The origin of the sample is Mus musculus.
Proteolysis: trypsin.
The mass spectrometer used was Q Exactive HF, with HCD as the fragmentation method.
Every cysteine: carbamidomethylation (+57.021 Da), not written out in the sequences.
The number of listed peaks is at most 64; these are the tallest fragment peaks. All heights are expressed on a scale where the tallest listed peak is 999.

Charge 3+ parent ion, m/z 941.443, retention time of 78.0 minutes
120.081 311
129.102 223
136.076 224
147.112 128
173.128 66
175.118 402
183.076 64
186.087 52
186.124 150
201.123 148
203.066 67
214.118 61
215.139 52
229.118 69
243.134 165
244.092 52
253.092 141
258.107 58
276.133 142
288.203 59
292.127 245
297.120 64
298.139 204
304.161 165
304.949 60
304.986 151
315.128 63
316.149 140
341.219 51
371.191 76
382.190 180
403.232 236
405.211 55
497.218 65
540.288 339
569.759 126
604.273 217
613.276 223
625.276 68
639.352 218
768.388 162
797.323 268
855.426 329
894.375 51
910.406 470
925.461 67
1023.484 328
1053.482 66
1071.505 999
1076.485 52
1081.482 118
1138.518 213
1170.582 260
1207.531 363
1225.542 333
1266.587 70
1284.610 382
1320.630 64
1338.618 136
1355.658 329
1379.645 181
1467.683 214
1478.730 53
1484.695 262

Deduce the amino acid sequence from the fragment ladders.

Neutral precursor mass: 2821.307 Da, from m/z 941.443 at charge 3+.

Reading the y ions from the C-terminus, with water plus a proton (19.018) as the start:
y1 175.118: +156.100 = R
y2 304.161: +129.043 = E
y3 403.232: +99.071 = V
y4 540.288: +137.056 = H
y5 639.352: +99.064 = V
y6 768.388: +129.036 = E
y7 855.426: +87.038 = S
y9 1071.505: +216.079 = a mass that would fit D + T, or E + S
y10 1170.582: +99.077 = V
y11 1284.610: +114.028 = N
y12 1355.658: +71.048 = A
y13 1484.695: +129.037 = E
From the final y ion to the full peptide (MH+): 1337.62 = a gap, left open

For the b series, read from the N-terminus and start from a proton (1.007):
b? 382.190: +381.183 = a gap, left open
b? 497.218: +115.028 = D
b? 625.276: +128.058 = Q
b? 797.323: +172.047 = a mass that would fit D + G
b? 910.406: +113.083 = L/I
b? 1023.484: +113.078 = L/I
b? 1138.518: +115.034 = D
b? 1225.542: +87.024 = S
b? 1338.618: +113.076 = L/I

That gives (381.183 Da)DQ(172.047 Da)LLDSLEANV(216.079 Da)SEVHVER; these steps do not settle the rest. Any L could be I.

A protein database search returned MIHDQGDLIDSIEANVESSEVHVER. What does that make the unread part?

The gap of 381.183 is MIH, calculated 381.183.
The gap of 172.047 is GD, calculated 172.048.
The gap of 216.079 is ES, calculated 216.075.
Its calculated mass is 2821.319 Da, and the precursor gives 2821.307.

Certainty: high
Annotated peaks: int SI-CO 173.128, y1 175.118, int QG 186.087, int NV-CO 186.124, int SI 201.123, int DS 203.066, int NV 214.118, int IE-CO 215.139, int DL 229.118, int IE 243.134, int DQ 244.092, int HD 253.092, int EAN-H2O 297.120, int IDS-H2O 298.139, y2 304.161, int EAN 315.128, int IDS 316.149, b3 382.190, y3 403.232, b4 497.218, y4 540.288, b10^2 569.759, b11-H2O^2 604.273, b11^2 613.276, b5 625.276, y5 639.352, y6 768.388, b7 797.323, y7 855.426, b8 910.406, b9 1023.484, y9-H2O 1053.482, y9 1071.505, b10 1138.518, y10 1170.582, b11-H2O 1207.531, b11 1225.542, y11-H2O 1266.587, y11 1284.610, b12-H2O 1320.630, b12 1338.618, y12 1355.658, b13 1467.683, y13 1484.695